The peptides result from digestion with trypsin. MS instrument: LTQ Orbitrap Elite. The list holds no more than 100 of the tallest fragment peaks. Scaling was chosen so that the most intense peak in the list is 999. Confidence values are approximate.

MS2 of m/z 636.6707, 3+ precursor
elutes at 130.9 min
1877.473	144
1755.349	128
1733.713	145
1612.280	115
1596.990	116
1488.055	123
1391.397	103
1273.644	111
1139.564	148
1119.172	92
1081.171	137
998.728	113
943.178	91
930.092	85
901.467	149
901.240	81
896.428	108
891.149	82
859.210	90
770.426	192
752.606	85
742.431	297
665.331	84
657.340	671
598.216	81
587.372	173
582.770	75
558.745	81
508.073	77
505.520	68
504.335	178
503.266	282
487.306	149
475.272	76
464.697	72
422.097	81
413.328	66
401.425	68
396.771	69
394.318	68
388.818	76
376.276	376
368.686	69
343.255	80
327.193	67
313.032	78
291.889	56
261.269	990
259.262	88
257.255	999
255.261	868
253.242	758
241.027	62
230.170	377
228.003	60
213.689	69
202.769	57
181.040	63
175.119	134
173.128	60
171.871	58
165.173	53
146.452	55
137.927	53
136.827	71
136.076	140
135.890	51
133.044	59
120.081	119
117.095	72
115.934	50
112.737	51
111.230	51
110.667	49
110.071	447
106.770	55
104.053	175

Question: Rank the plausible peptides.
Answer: (tmt)-DASPGIMQDLM(ox)QK(tmt), 0.90; or (tmt)-DASPGIM(ox)QDLMQK(tmt), 0.05
Too few site-determining ions to place the modification firmly.

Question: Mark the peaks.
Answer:
657.340 b5
230.170 cleaved tag
376.276 y1
742.431 a6
503.266 b3
770.426 b6
504.335 y2
104.053 imm. M
587.372 y3-CH4SO
901.467 b7
487.306 y2-NH3
475.272 a3

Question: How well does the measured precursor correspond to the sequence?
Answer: That is an error of +0.2 ppm, since the calculated m/z is 636.6705.

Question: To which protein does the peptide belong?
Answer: UspA domain-containing protein (MGAL_10B076324, A0A8B6H6V5), residues 49 to 61.

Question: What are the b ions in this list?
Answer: b3, b5, b6 and b7.

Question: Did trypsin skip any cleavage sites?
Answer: No.